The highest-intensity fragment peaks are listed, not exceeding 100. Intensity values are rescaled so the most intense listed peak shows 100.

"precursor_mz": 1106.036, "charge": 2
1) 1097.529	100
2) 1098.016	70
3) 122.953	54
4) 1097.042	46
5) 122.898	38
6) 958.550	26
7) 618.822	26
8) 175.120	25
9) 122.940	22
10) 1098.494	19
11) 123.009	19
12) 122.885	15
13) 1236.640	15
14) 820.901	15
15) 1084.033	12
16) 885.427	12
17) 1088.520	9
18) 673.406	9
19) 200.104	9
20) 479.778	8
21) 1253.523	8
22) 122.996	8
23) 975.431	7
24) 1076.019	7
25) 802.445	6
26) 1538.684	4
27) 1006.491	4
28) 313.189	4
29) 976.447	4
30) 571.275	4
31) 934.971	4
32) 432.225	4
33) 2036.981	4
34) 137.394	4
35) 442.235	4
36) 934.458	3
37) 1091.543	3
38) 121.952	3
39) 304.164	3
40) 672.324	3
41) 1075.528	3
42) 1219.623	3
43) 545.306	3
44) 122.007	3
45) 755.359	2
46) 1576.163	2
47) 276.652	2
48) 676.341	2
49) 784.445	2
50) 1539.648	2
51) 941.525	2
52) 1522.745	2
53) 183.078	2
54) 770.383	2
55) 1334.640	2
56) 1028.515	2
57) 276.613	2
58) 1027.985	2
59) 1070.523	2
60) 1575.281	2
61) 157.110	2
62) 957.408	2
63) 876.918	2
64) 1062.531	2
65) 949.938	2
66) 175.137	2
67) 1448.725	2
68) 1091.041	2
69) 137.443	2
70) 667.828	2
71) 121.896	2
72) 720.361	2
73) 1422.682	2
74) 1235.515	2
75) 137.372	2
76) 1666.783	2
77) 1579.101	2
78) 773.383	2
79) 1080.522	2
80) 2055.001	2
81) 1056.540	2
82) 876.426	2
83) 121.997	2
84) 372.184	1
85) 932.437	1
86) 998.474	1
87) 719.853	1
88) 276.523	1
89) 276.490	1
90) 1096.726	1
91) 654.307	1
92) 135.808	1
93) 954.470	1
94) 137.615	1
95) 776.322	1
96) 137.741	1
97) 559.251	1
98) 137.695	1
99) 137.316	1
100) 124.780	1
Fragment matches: y1 (175.120), y2 (304.164), y3 (432.225), y4 (545.306), y5 (673.406), y6 (802.445), y7 (958.550), y9 (1236.640), y9++ (618.822), y10++ (676.341), y11++ (719.853), y12++ (770.383), y13++ (820.901), y14++ (885.427), y15++ (949.938), y16++ (1006.491), y17++ (1070.523), b2 (200.104), b3 (313.189), b4 (442.235), b5 (571.275), b6 (672.324), b7 (773.383), b9 (975.431), b11 (1253.523), b13 (1538.684), b14 (1666.783), b16++ (954.470), b17 (2036.981), y1-H2O (157.110), y6-H2O (784.445), y7-NH3 (941.525), y8-NH3 (1056.540), y9-NH3 (1219.623), y10-NH3 (1334.640), y10-NH3++ (667.828), y12-NH3 (1522.745), y14-H2O++ (876.426), y14-NH3++ (876.918), b2-NH3 (183.078), b6-H2O (654.307), b7-H2O (755.359), b9-H2O (957.408), b11-H2O (1235.515), parent-H2O++ (1097.042), parent-NH3++ (1097.529), y11++ isotope (720.361)
Proposed peptides: {"AQIEETTSDYDREKLQER": "99%"}
PTMs: none
Monoisotopic mass: 2210.0451 Da
Explained intensity: 52%
Protein: Chaperonin GroEL (groEL, Q72AL6)
Organism: Nitratidesulfovibrio vulgaris
Observed mass: 2210.057 Da
Residues whose order the peaks leave open: Y10-D11

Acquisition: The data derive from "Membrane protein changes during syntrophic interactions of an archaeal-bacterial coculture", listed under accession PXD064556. The study covers Nitratidesulfovibrio vulgaris str. Hildenborough and Methanococcus maripaludis S2. Experimental condition: material: whole cells; medium: CCMA medium, anaerobic, 37 °C; time: stationary phase. Protease: trypsin. Note that the data were acquired on Orbitrap Exploris 480 with HCD fragmentation.